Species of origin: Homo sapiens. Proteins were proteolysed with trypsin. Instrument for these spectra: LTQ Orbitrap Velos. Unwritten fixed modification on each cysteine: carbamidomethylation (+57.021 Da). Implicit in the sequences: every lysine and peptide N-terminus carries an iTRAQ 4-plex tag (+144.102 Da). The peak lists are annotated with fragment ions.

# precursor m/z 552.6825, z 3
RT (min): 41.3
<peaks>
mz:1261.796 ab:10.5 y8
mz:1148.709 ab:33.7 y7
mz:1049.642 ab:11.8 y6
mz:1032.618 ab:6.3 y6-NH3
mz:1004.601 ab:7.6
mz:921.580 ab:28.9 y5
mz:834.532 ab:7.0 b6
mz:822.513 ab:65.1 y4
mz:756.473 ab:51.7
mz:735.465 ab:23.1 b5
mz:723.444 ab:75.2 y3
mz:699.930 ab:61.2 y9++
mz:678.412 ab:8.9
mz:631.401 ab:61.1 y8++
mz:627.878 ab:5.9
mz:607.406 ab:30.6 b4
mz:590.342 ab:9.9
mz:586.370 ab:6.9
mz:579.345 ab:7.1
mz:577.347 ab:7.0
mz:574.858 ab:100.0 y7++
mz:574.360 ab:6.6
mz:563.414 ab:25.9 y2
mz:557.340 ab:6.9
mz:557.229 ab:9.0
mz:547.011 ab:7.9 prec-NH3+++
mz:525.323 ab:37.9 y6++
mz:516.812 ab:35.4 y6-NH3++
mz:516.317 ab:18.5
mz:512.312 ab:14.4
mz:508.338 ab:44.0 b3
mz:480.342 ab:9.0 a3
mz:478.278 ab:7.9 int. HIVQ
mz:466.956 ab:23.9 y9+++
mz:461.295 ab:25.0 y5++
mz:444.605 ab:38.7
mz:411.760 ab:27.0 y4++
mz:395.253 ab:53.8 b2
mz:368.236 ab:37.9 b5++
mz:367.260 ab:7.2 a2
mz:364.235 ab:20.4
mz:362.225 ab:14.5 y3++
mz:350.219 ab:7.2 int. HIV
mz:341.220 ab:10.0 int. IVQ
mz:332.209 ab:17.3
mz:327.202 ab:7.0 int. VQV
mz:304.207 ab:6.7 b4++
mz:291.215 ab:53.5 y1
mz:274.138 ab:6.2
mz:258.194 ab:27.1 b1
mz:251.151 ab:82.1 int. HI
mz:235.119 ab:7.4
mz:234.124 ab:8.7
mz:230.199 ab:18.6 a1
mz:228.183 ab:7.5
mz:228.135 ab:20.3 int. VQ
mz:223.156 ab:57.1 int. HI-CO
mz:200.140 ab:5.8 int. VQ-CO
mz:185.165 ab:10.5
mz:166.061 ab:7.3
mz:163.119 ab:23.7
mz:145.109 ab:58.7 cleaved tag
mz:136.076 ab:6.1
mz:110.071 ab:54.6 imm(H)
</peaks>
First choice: LHIVQVVCKK
Confidence: 99%
Runners-up: nothing close
Theoretical neutral mass: 1655.0282 Da
Error: -1.5 ppm
Matched intensity: 80%
Organism: Homo sapiens
Order not fixed by the main ion series: none